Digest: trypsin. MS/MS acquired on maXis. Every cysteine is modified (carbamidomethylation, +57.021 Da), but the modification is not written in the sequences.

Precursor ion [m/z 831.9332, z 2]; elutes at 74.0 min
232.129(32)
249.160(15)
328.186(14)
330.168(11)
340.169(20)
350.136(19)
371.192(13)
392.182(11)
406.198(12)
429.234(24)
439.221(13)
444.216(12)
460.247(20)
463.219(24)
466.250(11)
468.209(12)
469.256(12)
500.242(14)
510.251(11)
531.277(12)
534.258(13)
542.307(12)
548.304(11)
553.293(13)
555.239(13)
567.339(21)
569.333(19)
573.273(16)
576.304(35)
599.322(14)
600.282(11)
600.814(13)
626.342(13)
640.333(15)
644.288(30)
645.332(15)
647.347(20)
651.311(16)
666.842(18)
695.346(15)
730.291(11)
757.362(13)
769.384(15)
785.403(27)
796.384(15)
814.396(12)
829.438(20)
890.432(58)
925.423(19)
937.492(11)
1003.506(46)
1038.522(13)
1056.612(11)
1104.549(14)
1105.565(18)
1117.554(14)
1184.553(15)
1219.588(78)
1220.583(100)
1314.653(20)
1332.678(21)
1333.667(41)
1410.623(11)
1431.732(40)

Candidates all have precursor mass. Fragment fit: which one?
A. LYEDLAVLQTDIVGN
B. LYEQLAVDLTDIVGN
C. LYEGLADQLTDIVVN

C fits best. The counts of b and y ions that match are 1 for A, 3 for B and 11 for C.

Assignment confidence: secure
Interpreted peaks: 1220.583 -> b11 isotope | 1219.588 -> b11 | 890.432 -> b8 | 1003.506 -> b9 | 1431.732 -> b13 | 576.304 -> b5 | 232.129 -> y2 | 429.234 -> int TDIV | 463.219 -> b4 | 1332.678 -> b12 | 1314.653 -> b12-H2O | 647.347 -> b6 | 350.136 -> int YEG | 249.160 -> a2 | 1104.549 -> b10 | 328.186 -> int DIV | 371.192 -> int EGLA | 406.198 -> b3 | 330.168 -> int LTD